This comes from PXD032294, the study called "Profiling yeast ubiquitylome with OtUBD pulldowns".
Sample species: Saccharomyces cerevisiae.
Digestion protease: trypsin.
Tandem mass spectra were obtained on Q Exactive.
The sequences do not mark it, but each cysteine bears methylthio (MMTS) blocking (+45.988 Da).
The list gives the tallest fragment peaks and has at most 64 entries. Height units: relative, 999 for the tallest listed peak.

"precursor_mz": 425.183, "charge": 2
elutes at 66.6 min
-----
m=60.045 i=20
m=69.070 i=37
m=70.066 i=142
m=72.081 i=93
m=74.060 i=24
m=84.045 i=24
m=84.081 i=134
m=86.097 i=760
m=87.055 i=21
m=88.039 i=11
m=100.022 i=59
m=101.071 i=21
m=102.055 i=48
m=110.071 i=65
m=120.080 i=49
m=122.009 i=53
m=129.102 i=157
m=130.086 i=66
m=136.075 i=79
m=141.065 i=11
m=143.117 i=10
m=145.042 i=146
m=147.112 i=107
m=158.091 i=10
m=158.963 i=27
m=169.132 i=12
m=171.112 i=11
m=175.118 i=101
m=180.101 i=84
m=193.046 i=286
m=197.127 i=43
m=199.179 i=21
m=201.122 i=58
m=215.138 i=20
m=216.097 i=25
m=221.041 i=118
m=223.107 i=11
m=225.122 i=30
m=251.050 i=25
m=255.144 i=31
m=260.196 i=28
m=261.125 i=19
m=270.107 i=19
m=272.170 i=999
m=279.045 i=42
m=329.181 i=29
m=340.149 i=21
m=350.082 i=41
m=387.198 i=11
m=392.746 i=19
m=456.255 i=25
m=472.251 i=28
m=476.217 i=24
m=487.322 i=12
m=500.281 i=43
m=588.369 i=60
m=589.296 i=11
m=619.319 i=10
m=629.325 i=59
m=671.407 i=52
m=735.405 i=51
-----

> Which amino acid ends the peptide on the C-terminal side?
R, arginine.

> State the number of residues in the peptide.
7 residues in total.

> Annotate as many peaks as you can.
y1 +R 175.118, y2 +P 272.170, y3 +D 387.198, y4 +L 500.281, y5 +E 629.325, b2 +AC 221.041, b3 +E 350.082, y1-17 158.091, y2-17 255.144, a2 193.046, CE-28 internal 251.050, CE internal 279.045, Imm-P 70.066, Imm-E-18 84.045, Imm-L/I 86.097, Imm-D 88.039, Imm-E 102.055

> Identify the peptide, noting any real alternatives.
ACELDPR (99%)